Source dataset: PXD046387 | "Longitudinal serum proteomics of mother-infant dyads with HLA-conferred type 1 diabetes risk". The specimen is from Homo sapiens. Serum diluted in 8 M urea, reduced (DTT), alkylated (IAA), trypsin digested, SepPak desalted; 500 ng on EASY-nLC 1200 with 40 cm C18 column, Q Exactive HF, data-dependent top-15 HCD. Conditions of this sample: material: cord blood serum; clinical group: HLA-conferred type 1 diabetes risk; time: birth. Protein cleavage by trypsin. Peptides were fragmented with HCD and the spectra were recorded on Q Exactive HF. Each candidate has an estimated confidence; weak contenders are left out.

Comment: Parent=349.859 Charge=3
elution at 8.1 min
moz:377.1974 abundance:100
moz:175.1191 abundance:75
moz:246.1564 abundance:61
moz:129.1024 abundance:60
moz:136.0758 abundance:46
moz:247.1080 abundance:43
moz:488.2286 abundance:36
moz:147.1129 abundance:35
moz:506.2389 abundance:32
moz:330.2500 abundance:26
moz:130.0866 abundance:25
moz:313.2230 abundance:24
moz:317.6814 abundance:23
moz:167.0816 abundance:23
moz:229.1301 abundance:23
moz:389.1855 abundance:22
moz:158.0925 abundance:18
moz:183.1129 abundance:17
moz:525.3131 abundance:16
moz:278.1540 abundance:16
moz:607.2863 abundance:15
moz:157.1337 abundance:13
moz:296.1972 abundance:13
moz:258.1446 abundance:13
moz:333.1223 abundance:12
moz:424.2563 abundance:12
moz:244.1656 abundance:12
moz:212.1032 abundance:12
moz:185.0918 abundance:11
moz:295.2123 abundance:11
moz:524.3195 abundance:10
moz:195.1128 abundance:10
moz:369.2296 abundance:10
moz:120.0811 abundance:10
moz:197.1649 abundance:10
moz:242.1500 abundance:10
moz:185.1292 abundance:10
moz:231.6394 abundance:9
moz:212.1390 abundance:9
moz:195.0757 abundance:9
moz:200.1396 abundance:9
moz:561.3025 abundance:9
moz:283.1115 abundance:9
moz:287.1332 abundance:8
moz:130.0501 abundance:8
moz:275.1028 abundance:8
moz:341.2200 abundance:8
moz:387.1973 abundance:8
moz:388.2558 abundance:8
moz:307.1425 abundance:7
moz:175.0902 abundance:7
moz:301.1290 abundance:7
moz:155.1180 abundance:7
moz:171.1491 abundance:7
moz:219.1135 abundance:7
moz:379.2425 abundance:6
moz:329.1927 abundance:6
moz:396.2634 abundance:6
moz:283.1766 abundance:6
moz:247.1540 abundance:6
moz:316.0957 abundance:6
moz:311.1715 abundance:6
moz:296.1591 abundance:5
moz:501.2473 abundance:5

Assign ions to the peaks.
int. AL-CO	157.1337
y1-NH3	158.0925
y1	175.1191
b2-NH3	183.1129
int. AL	185.1292
b2	200.1396
b4-H2O²⁺	212.1390
y2-NH3	229.1301
int. LQ	242.1500
y2	246.1564
b3-H2O	295.2123
b3-NH3	296.1972
b3	313.2230
y3	377.1974
b4-NH3	424.2563
y4-H2O	488.2286
y4	506.2389
b5-H2O	524.3195
y5	607.2863

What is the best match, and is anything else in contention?
1) KALQTEMAR: almost certain

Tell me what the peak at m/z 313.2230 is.
m/z 313.2230 is labelled b3, which refers to the first 3 residues (KAL), charge 1+.